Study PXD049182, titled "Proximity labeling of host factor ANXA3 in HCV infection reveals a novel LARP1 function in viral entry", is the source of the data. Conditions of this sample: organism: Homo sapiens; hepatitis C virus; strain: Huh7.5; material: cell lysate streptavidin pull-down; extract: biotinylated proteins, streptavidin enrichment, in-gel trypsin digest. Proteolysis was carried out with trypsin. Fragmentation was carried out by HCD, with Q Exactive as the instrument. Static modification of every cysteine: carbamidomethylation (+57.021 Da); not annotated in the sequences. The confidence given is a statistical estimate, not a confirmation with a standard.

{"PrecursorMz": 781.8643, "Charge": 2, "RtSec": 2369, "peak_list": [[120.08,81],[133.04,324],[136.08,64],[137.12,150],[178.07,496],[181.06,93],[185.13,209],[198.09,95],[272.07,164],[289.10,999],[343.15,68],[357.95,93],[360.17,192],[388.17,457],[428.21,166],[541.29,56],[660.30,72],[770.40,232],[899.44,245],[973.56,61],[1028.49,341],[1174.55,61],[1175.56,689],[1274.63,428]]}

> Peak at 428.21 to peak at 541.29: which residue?
The step is 113.08; leucine or isoleucine (L/I) has residue mass 113.08 and matches it.

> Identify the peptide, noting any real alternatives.
- CQVFEETQIGGER(+10.01) [0.99]

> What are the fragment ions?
{"immonium F": 120.08, "a1+": 133.04, "y1+": 185.13, "b2-NH3+": 272.07, "b2+": 289.10, "a3+": 360.17, "b3+": 388.17, "y4+": 428.21, "y5+": 541.29, "y7+": 770.40, "y8+": 899.44, "y9+": 1028.49, "y10+": 1175.56, "y11+": 1274.63}

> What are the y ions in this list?
y1, y4, y5, y7, y8, y9, y10 and y11.